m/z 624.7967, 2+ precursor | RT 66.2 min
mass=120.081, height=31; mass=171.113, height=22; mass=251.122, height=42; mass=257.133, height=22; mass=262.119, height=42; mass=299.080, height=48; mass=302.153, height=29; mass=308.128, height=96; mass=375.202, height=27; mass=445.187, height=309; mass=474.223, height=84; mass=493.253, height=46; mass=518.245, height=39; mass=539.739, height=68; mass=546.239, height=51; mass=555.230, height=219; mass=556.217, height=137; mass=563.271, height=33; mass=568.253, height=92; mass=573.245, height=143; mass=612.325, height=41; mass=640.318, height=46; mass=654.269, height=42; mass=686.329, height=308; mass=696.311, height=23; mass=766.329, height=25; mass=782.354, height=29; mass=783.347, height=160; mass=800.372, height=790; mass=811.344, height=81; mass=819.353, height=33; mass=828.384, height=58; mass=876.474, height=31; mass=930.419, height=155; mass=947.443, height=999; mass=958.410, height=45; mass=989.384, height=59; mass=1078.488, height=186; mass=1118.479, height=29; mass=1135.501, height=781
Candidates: no peptide assigned

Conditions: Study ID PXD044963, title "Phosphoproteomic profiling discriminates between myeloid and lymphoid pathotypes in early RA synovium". The sample comes from Homo sapiens. Proteins were subjected to digestion with trypsin. The mass spectrometer was Q Exactive.